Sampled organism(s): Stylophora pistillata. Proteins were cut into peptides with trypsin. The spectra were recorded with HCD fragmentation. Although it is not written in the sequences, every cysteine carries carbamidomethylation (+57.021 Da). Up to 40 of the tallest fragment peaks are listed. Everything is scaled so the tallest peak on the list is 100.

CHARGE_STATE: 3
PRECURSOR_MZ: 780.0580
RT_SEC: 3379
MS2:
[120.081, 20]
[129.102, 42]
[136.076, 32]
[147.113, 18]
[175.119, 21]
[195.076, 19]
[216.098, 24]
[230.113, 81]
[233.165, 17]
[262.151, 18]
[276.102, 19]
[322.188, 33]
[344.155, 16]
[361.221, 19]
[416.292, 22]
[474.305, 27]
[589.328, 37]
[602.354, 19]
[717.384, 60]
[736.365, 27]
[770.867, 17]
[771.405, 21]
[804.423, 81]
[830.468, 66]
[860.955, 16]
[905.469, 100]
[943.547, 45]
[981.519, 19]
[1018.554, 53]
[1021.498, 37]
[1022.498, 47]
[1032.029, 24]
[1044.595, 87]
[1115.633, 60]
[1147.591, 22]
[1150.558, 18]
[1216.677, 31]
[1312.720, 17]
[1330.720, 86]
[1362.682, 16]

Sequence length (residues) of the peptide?
Residue count: 21.

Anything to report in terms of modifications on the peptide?
Yes. Modification(s): oxidation on M3.

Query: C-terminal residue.
Residue: arginine (R).

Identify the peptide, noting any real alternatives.
GAM[Oxidation]TTEQIKNTELTSQDIVSR (0.99)

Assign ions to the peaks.
905.47	y8
804.42	y7
717.38	y6
1018.55	y9
589.33	y5
474.31	y4
1032.03	y18++
1147.59	y10
175.12	y1
276.10	b3
361.22	y3
981.52	y17++
262.15	y2
1362.68	y12

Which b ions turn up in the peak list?
b3.

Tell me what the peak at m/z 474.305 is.
The signal at m/z 474.305 corresponds to y4, namely the last 4 residues (IVSR), charge 1+.